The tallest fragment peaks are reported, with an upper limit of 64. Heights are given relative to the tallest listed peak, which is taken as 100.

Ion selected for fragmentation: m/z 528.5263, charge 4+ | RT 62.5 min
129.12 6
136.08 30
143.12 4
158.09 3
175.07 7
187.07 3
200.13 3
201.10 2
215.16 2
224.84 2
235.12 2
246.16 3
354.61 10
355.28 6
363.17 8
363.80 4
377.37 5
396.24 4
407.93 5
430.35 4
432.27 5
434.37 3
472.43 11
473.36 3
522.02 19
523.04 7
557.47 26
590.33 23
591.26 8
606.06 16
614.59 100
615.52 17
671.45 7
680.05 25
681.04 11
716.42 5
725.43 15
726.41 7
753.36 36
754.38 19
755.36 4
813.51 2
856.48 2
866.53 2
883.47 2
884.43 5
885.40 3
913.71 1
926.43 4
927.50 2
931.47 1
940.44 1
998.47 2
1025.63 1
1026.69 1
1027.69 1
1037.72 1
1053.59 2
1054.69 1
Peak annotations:
175.07 → y1 +R
430.35 → y4 +AAL
407.93 → y7++ +RDL
472.43 → y8++ +E
522.02 → y9++ +V
557.47 → y10++ +A
614.59 → y11++ +N
680.05 → y12++ +M
590.33 → b5
753.36 → b6 +Y
377.37 → b6++
884.43 → b7 +M
998.47 → b8 +N
158.09 → y1-NH3
926.43 → y8-NH3
725.43 → a6
136.08 → immonium Y
591.26 → b5 isotope
754.38 → b6 isotope
885.40 → b7 isotope
927.50 → y8-NH3 isotope
Best candidate: GRVYNYMNAVERDLAALR
Est. probability: 0.99
Theoretical neutral mass: 2110.0742 Da | Mass error: +0.9 ppm | Bond coverage: 9 of 17 | Source protein: Cytospin-A (Specc1l, Q2KN98) | Residues: 806-823 | Taxon: Mus musculus | Order not shown by the fragments: G1-N5, R12-L14, A15-L17

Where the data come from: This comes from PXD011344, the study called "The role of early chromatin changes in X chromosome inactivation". Species: Mus musculus. Nuclear extracts, anti-FLAG M2 magnetic bead IP, on-bead trypsin/LysC digestion, C18 StageTip desalting; nano-LC on 50 cm C18 column, 100 min gradient, Orbitrap Fusion with HCD fragmentation and ion trap MS2; label-free quantification. Sample conditions: strain: TX1072 female embryonic stem cell line or derived clone; material: embryonic stem cell nuclear extract; extract: anti-FLAG immunoprecipitation, on-bead digest. The proteins had been digested by trypsin. The fragmentation method was HCD, and the measurements were made on Orbitrap Fusion. Fragment m/z values are accurate only to about 0.5.